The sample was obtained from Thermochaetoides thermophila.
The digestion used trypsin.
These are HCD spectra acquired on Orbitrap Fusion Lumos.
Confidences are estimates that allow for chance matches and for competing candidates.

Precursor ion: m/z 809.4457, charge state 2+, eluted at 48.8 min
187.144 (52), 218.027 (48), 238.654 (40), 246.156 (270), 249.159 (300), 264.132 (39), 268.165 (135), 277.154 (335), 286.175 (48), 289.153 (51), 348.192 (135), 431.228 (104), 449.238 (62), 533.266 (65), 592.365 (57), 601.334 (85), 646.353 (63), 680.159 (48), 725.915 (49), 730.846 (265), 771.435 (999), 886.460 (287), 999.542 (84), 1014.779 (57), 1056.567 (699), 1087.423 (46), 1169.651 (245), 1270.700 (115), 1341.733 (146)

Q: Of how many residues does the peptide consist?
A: Number of residues: 15.

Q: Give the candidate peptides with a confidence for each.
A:
1. YLATLGIDPSILDAR - 0.99

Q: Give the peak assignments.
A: 246.156 -> y2+ | 771.435 -> y7+ | 886.460 -> y8+ | 999.542 -> y9+ | 1056.567 -> y10+ | 1169.651 -> y11+ | 1270.700 -> y12+ | 1341.733 -> y13+ | 277.154 -> b2+ | 348.192 -> b3+ | 449.238 -> b4+ | 431.228 -> b4-H2O+ | 601.334 -> b6-H2O+ | 249.159 -> a2+ | 268.165 -> internal-LAT-H2O | 286.175 -> internal-LAT